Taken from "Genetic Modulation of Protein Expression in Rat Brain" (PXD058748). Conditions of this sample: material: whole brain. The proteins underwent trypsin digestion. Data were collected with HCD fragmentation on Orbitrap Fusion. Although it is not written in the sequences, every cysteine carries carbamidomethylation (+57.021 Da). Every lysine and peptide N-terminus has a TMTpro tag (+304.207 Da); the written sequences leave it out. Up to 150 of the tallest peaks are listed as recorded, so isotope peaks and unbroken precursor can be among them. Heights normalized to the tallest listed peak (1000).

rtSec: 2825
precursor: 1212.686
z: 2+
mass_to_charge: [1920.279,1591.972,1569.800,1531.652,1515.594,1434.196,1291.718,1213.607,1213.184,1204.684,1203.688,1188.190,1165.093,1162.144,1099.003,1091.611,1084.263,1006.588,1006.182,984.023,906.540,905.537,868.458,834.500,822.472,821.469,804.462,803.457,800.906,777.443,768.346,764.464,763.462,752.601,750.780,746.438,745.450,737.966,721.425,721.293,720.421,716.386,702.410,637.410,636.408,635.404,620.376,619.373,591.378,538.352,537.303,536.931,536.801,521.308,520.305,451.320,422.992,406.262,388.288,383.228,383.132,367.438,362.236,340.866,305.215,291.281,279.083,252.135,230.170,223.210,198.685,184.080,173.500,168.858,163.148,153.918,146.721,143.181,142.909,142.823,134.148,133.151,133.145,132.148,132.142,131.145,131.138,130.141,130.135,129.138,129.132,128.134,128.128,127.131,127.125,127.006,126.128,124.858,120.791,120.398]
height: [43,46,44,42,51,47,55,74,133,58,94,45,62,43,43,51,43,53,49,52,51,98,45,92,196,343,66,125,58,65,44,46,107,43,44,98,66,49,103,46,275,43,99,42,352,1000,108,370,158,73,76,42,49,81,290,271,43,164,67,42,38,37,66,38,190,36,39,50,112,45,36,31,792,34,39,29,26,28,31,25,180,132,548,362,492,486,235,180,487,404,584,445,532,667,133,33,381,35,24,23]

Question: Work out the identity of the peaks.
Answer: y1 at 451.32; y2 at 538.35; y3 at 635.40; y4 at 763.46; y5 at 834.50; y6 at 905.54; y7 at 1006.59; b1 at 406.26; b2 at 520.31; b3 at 619.37; b4 at 720.42; b5 at 821.47; b9 at 1203.69; y4-H2O at 745.45; y4-NH3 at 746.44; b4-H2O at 702.41; b5-H2O at 803.46; a3 at 591.38; internal PTAL at 383.23; cleaved tag at 305.22; reporter ion at 126.13; reporter ion at 127.13; reporter ion at 127.13; reporter ion at 128.13; reporter ion at 128.13; reporter ion at 129.13; reporter ion at 129.14; reporter ion at 130.14; reporter ion at 130.14; reporter ion at 131.14; reporter ion at 131.15; reporter ion at 132.14; reporter ion at 132.15; reporter ion at 133.15; reporter ion at 133.15; reporter ion at 134.15; b2 isotope at 521.31; b3 isotope at 620.38; y3 isotope at 636.41; y3 2nd isotope at 637.41; b4 isotope at 721.43; y4 isotope at 764.46; b5-H2O isotope at 804.46; b5 isotope at 822.47; y6 isotope at 906.54; b9 isotope at 1204.68

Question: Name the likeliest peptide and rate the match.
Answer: TNVTTPTALSQTAAQPSK
Estimated confidence: firm

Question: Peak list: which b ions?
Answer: b1, b2, b3, b4, b5 and b9.

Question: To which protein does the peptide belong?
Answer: Treacher Collins Franceschetti syndrome 1, homolog (Predicted), isoform CRA_a (Tcof1_predicted, A6IXE0), residues 942 to 959; the same sequence is also encoded elsewhere (other genes: 1).